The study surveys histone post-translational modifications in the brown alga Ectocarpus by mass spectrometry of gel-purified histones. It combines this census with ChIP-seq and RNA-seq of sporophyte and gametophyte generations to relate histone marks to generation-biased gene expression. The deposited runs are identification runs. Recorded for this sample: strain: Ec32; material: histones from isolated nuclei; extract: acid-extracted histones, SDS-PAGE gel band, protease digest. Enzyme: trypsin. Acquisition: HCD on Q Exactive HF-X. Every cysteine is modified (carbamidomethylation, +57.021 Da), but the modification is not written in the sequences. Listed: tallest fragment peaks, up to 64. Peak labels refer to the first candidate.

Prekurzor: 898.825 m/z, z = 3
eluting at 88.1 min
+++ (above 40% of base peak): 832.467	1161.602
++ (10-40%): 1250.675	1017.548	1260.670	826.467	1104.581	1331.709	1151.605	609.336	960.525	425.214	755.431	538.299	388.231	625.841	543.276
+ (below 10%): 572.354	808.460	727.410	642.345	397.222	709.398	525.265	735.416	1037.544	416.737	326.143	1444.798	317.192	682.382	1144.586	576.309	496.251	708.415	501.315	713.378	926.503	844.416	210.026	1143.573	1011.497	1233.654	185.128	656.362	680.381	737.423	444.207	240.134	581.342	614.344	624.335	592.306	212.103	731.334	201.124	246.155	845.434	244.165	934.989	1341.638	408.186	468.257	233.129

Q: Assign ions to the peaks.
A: y2 = 246.155; y3 = 317.192; y4 = 388.231; y5 = 501.315; y6 = 572.354; y7 = 735.416; y8 = 832.467; y8^2 = 416.737; y9 = 960.525; y10 = 1017.548; y11 = 1104.581; y12 = 1161.602; y13 = 1260.670; y14 = 1331.709; y15 = 1444.798; b2 = 201.124; b6 = 543.276; b7 = 642.345; b8 = 755.431; b9 = 826.467; b13 = 1151.605; b14 = 1250.675; b3-H2O = 240.134; b6-H2O = 525.265; b7-H2O = 624.335; b8-H2O = 737.423; b9-H2O = 808.460; b14-NH3 = 1233.654; LA internal = 185.128; PN internal = 212.103; PNGG internal = 326.143; PNGGV internal = 425.214; PNGGVI internal = 538.299

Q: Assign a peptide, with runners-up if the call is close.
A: VTGLGDVLAPNGGVIAVGSGQPYALAAAR
ID confidence: 99%